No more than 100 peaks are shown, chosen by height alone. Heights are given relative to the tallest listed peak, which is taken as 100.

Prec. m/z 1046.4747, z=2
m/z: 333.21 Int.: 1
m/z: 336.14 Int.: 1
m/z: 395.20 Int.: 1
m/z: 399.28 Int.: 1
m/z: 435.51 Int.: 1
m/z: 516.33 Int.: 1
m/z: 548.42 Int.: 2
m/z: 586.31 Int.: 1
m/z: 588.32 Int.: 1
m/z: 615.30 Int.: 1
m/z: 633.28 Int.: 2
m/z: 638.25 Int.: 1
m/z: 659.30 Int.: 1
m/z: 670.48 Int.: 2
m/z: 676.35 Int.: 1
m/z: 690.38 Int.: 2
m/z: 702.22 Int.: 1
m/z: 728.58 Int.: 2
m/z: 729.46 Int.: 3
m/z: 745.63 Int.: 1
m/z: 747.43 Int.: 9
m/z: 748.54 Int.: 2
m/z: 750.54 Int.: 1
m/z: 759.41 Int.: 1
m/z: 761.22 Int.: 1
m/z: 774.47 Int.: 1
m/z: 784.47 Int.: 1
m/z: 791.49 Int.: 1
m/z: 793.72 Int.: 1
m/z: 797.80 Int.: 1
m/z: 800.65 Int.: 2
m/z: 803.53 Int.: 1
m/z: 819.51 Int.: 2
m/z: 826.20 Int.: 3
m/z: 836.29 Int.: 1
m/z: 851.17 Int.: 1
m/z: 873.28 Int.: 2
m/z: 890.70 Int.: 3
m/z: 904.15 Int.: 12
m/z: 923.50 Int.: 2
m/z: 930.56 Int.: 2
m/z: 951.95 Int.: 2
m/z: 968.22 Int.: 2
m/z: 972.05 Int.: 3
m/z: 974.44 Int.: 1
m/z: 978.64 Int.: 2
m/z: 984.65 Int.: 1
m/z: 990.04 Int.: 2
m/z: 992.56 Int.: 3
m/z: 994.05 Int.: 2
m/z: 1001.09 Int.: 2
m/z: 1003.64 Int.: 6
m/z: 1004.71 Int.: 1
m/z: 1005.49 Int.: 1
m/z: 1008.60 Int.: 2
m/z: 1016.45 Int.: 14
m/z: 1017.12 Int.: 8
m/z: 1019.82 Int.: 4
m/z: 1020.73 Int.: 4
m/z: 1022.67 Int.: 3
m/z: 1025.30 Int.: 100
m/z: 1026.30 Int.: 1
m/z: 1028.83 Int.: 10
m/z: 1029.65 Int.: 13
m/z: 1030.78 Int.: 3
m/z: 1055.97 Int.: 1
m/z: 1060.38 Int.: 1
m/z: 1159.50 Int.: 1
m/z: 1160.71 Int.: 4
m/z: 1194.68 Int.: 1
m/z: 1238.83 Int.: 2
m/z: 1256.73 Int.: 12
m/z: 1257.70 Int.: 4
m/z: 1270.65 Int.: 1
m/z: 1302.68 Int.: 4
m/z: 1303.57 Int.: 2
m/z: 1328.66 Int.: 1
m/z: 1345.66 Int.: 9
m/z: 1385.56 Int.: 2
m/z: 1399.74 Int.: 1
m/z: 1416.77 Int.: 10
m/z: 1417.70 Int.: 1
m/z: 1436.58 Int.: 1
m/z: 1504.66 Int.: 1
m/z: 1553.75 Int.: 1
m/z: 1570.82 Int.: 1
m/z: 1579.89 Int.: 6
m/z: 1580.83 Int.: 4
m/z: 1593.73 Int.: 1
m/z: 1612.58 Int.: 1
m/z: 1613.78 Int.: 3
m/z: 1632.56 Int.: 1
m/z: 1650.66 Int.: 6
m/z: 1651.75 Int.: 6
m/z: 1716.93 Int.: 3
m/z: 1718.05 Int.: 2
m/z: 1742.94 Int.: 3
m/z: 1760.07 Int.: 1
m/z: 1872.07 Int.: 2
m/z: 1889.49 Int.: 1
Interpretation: [Carbamyl]-NKGVAYC[Carbamidomethyl]PHC[Carbamidomethyl]DGPLFEGK
Estimated probability: 70%
Competing matches: NK[Carbamyl]GVAYC[Carbamidomethyl]PHC[Carbamidomethyl]DGPLFEGK 10%
The doubt is over which residue is modified.
Protein match: NADH dehydrogenase (ahpF, P42974)
Protein's organism: Bacillus subtilis
Assigned peaks (first sequence): 729.46 is y7-H2O, 747.43 is y7, 748.54 is y7 13C, 826.20 is y14++, 904.15 is y16++, 1022.67 is y9, 1256.73 is y11, 1257.70 is y11 13C, 1345.66 is b11, 1385.56 is b12-NH3, 1416.77 is y12, 1417.70 is y12 13C, 1579.89 is y13, 1580.83 is y13 13C, 1650.66 is y14, 1651.75 is y14 13C, 1742.94 is b15-NH3, 1872.07 is b16-NH3

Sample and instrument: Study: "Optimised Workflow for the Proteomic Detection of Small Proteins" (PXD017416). Taxonomy: Bacillus subtilis subsp. subtilis str. 168. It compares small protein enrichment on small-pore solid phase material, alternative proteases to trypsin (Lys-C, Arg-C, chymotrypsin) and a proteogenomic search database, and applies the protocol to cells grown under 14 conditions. Sample details: strain: 168 trp+; material: cells; extract: Lys-C digest; method: LTQ Orbitrap Elite, CID. Cleavage enzyme: trypsin. Fragmentation was carried out by CID. The fragment scans are low resolution (about ±0.5 m/z).